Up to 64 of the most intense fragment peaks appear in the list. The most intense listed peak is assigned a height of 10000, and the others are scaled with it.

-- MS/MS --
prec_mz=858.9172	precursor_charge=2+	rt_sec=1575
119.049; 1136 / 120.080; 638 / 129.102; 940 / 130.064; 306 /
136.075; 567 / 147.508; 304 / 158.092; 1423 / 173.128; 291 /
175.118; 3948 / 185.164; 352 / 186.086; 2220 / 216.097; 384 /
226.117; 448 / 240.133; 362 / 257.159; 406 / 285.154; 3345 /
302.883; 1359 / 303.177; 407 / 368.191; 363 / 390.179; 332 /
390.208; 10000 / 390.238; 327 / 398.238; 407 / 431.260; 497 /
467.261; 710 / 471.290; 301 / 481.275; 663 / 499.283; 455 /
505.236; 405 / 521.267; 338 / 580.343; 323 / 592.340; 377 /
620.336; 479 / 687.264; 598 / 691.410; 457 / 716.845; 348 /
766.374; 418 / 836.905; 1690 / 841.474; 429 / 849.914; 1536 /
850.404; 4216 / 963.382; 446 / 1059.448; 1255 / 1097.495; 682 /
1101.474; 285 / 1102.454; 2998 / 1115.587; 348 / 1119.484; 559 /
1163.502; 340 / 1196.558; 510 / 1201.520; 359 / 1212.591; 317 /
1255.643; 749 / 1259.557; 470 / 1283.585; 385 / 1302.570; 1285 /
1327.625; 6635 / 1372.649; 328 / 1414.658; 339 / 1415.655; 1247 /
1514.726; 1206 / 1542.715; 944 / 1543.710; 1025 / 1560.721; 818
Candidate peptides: no peptide assigned

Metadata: In terms of species, the sample is from Mus musculus. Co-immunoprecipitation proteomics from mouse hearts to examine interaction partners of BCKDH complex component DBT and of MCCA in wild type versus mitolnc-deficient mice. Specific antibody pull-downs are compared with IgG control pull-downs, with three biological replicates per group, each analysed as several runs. Conditions of this sample: genotype: wild type; treatment: anti-DBT antibody pull-down. Digestion enzyme: trypsin. MS instrument: Q Exactive | fragmentation: HCD.